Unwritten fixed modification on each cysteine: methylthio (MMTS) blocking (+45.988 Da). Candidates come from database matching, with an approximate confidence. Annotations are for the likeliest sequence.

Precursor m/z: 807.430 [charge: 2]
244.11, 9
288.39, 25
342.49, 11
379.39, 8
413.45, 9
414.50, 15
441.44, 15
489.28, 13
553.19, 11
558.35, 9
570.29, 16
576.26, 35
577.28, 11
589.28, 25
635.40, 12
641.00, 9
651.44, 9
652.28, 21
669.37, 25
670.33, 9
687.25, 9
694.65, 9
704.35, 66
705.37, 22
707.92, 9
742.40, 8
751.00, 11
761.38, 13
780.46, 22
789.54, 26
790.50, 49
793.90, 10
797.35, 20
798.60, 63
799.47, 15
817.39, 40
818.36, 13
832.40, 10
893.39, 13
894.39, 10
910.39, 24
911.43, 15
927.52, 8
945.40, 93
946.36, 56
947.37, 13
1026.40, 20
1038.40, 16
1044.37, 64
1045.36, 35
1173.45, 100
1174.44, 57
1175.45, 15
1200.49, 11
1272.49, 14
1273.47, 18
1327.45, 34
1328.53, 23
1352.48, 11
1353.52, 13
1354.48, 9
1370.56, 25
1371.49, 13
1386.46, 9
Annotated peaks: 1173.45 -> y11+, 945.40 -> y9+, 704.35 -> y7+, 1044.37 -> y10+, 798.60 -> p-H2O++, 1174.44 -> y11+ iso1, 946.36 -> y9+ iso1, 817.39 -> y8+, 1045.36 -> y10+ iso1, 576.26 -> y6+, 669.37 -> b6+, 1370.56 -> b13+, 910.39 -> b8+, 705.37 -> y7+ iso1, 652.28 -> b6-NH3+, 797.35 -> b7+, 1038.40 -> b9+, 570.29 -> b5+, 911.43 -> b8+ iso1, 1272.49 -> y12+, 1353.52 -> b13-NH3+, 489.28 -> y5+, 893.39 -> b8-NH3+, 1371.49 -> b13+ iso1, 818.36 -> y8+ iso1, 553.19 -> b5-NH3+, 577.28 -> y6+ iso1, 751.00 -> y14++, 670.33 -> b6+ iso1, 687.25 -> y7-NH3+, 1354.48 -> b13-NH3+ iso1, 244.11 -> y2+
Suggested sequence: INNVEVQIQSSSAPK
Match confidence: high, 99%
PTMs: none; Theoretical neutral mass: 1612.8420 Da; Intensity explained: 66%; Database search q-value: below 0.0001; Species: Bemisia tabaci; Measured neutral mass: 1612.845 Da; Residues whose order the peaks leave open: S11-A13, P14-K15

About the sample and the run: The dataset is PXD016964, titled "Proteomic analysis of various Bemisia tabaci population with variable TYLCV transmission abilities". The material is from Bemisia tabaci. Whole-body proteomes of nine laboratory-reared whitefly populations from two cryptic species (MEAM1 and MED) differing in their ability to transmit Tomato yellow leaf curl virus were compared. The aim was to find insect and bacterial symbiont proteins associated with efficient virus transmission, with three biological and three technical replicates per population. Adults ground in liquid nitrogen, TCA-acetone precipitation, urea solubilisation, DTT reduction, MMTS blocking, trypsin digestion, SPE desalting; nanoLC C18 on LTQ Orbitrap Velos, top-10 DDA, triplicate injections with blanks. The proteins were cleaved with trypsin. Acquisition instrument: LTQ Orbitrap Velos. Fragment m/z values are accurate only to about 0.5.